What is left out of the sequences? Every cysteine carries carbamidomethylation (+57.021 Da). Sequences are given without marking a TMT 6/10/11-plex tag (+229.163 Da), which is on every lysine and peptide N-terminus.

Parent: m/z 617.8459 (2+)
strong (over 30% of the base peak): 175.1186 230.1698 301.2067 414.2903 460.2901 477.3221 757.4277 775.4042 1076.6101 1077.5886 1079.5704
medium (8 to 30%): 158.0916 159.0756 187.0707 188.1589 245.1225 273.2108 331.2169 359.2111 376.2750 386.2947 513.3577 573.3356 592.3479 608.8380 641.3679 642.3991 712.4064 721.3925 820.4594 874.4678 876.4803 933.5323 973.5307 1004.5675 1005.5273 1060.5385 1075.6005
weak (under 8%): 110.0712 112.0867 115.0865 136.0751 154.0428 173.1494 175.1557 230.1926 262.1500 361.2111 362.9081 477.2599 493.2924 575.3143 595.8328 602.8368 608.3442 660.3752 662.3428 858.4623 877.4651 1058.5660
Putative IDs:
1. ETISDVVSR [high]
Modified residues: only the fixed ones; Calculated monoisotopic mass: 1233.6768 Da; Precursor mass error: +0.4 ppm; Matched intensity: 42%; Measured neutral mass: 1233.677 Da; Order not shown by the fragments: T2-I3
Fragment annotation:
112.0867	imm. R-NH3
158.0916	y1-NH3
175.1186	y1
230.1698	intact tag
245.1225	y2-NH3
262.1500	y2
331.2169	a1
359.2111	b1
460.2901	y4
573.3356	b3
575.3143	y5
608.8380	precursor-H2O++
660.3752	b4
662.3428	y6
757.4277	y7-H2O
775.4042	b5
858.4623	y8-H2O
874.4678	b6
876.4803	y8
973.5307	b7
Looks chimeric with: ALVEDTK, 2+, precursor 617.38. Ions: y1 376.2750, b2 414.2903, y2 477.3221, b3 513.3577, y3 592.3479, b4 642.3991, y4 721.3925, y5 820.4594

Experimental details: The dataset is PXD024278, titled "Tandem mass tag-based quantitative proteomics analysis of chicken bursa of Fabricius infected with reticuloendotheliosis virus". Species: Gallus gallus. Sample conditions: strain: specific-pathogen-free chicken; material: bursa of Fabricius; fraction: 5. Proteolysis: trypsin. Measured on Q Exactive Plus (HCD).